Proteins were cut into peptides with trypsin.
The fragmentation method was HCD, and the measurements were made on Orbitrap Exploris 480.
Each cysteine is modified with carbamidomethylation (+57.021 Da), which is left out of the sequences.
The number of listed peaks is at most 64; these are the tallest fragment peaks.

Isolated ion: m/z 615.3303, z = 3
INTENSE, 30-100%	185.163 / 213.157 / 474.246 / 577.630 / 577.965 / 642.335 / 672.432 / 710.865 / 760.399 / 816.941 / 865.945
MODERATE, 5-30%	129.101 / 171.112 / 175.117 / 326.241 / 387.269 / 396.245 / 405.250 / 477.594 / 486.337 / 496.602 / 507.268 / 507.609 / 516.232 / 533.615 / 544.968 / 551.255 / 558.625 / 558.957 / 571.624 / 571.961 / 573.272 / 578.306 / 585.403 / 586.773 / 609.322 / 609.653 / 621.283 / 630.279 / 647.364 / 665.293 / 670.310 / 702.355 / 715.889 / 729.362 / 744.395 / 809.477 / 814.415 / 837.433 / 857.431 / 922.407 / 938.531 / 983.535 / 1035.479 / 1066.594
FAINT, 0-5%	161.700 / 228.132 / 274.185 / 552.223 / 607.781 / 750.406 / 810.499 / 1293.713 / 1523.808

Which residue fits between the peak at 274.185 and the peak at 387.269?
A residue mass of 113.084, that of leucine or isoleucine (L/I), matches the observed gap of 113.084.

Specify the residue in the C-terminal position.
R, arginine.

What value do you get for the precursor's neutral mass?
Evaluating 3 × (m/z − 1.00728) gives 1842.969 Da.

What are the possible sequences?
IGGEGHNLQEHSVVLVR (confidence 0.99)

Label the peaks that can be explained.
577.97 (y16+++ isotope), 865.95 (y16++), 577.63 (y16+++), 672.43 (y6), 744.40 (y13++), 175.12 (y1), 647.36 (y11++), 585.40 (y5), 558.96 (y15+++ isotope), 715.89 (y12++), 171.11 (b2), 609.65 (precursor-NH3+++), 486.34 (y4), 405.25 (y7++), 837.43 (y15++), 558.63 (y15+++), 586.77 (b11++), 609.32 (precursor-H2O+++), 1035.48 (b10), 857.43 (y16-NH3++), 387.27 (y3), 729.36 (b14++), 621.28 (b12-H2O++), 551.26 (b6), 665.29 (b7), 630.28 (b12++), 938.53 (y8), 396.25 (y7-H2O++), 1066.59 (y9), 1293.71 (y11), 274.19 (y2), 228.13 (b3)